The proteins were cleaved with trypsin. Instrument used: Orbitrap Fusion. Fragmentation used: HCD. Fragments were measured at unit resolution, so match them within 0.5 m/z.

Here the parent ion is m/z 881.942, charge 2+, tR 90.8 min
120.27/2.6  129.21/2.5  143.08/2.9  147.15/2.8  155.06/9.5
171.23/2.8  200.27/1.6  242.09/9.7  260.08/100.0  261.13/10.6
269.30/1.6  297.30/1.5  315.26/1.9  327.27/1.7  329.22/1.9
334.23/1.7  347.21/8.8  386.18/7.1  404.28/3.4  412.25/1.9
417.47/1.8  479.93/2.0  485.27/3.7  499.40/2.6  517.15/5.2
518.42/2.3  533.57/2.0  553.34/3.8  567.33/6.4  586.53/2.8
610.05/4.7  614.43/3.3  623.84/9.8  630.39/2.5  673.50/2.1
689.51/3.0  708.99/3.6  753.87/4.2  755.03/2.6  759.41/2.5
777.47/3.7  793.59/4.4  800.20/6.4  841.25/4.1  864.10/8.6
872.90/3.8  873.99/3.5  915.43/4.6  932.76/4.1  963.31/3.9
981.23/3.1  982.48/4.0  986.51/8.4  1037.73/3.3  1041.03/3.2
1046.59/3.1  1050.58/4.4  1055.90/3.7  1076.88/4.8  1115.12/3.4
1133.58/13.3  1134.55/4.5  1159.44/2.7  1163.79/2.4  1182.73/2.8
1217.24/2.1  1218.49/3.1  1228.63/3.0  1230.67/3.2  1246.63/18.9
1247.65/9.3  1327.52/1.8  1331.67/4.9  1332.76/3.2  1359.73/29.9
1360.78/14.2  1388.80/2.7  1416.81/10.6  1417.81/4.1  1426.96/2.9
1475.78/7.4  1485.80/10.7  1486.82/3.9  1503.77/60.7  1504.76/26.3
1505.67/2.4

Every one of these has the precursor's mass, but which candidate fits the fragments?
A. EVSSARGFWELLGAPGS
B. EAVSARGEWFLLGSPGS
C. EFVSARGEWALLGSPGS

The answer is B.

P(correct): 99%
Annotation: {"260.08": "y3", "1503.77": "b14", "1359.73": "b12", "1504.76": "b14 isotope", "1246.63": "b11", "1360.78": "b12 isotope", "1133.58": "b10", "1485.80": "b14-H2O", "1416.81": "b13", "623.84": "b11 2+", "242.09": "y3-H2O", "1247.65": "b11 isotope", "347.21": "y4", "986.51": "b9", "1475.78": "a14", "386.18": "y5-H2O", "517.15": "y6", "1134.55": "b10 isotope", "1417.81": "b13 isotope", "777.47": "y8", "404.28": "y5", "614.43": "b6", "1228.63": "b11-H2O", "630.39": "y7", "759.41": "y8-H2O"}